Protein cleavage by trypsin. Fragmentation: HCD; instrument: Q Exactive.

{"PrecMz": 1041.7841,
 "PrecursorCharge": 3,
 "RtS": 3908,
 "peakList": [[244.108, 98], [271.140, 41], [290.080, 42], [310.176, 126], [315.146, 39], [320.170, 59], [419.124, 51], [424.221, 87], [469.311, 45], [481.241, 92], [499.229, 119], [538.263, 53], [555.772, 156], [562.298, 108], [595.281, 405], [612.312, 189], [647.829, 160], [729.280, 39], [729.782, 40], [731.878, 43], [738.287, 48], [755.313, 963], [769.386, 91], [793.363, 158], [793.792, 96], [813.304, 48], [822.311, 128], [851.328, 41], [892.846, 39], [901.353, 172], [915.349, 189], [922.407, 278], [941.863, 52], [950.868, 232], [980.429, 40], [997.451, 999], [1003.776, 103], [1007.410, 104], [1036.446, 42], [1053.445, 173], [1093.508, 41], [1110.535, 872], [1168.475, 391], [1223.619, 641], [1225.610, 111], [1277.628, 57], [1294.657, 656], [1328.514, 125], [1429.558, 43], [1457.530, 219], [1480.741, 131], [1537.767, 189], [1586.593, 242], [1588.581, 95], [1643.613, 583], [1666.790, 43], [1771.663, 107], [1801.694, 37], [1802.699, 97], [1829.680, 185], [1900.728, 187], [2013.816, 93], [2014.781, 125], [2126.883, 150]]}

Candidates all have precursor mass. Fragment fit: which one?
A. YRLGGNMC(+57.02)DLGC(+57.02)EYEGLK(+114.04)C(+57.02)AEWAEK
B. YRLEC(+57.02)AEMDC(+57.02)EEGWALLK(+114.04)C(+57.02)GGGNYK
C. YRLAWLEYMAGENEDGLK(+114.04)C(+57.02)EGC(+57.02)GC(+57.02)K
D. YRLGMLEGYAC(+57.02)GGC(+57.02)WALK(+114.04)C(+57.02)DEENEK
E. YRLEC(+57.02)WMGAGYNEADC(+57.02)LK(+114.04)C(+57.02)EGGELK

B, that is, YRLEC(+57.02)AEMDC(+57.02)EEGWALLK(+114.04)C(+57.02)GGGNYK. b and y ions with a match: 1 for A, 38 for B, 1 for C, 1 for D and 2 for E.

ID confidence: 0.99
Peak annotations:
  244.108 int. GW
  290.080 int. EC(+57.02)
  310.176 y2
  315.146 int. GWA
  320.170 b2
  419.124 int. C(+57.02)EE
  424.221 y3
  469.311 int. LLK(+114.04)
  481.241 y4
  499.229 y8(2+)
  538.263 y5
  555.772 y9(2+)
  562.298 b4
  595.281 y6
  612.312 y10(2+)
  647.829 y11(2+)
  729.280 b11(2+)
  729.782 b11(2+)+i
  738.287 y7-NH3
  755.313 y7
  769.386 y13(2+)
  793.363 b6
  793.792 b12(2+)
  813.304 b13-H2O(2+)
  822.311 b13(2+)
  915.349 b14(2+)
  922.407 b7
  941.863 b15-H2O(2+)
  950.868 b15(2+)
  980.429 y8-NH3
  997.451 y8
  1007.410 b16(2+)
  1053.445 b8
  1093.508 y9-NH3
  1110.535 y9
  1168.475 b9
  1223.619 y10
  1277.628 y11-NH3
  1294.657 y11
  1328.514 b10
  1429.558 a11
  1457.530 b11
  1480.741 y12
  1537.767 y13
  1586.593 b12
  1643.613 b13
  1666.790 y14
  1801.694 a14
  1829.680 b14
  1900.728 b15
  2013.816 b16
  2126.883 b17